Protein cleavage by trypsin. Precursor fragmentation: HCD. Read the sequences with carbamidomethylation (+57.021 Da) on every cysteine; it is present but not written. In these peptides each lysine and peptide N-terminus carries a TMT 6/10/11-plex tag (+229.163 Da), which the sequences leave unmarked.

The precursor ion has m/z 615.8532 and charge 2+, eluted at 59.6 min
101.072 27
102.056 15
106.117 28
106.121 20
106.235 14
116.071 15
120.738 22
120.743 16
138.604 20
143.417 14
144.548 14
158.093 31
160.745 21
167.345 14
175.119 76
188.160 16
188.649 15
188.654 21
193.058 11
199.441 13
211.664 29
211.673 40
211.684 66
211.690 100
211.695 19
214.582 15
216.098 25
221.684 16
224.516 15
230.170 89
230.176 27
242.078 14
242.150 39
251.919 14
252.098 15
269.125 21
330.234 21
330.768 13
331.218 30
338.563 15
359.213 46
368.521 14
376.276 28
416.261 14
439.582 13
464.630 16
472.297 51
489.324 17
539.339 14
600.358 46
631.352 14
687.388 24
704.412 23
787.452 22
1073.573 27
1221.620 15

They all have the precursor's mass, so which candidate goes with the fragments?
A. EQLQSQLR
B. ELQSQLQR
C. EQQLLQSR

The answer is ELQSQLQR, option B. Matching b and y ions: 5 for A, 7 for B and 2 for C.

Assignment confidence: 0.98
Labelled peaks:
230.170 → intact tag
175.119 → y1
472.297 → b2
359.213 → b1
600.358 → b3
158.093 → y1-NH3
331.218 → a1
101.072 → Q immonium
687.388 → b4
102.056 → E immonium
416.261 → y3
631.352 → y5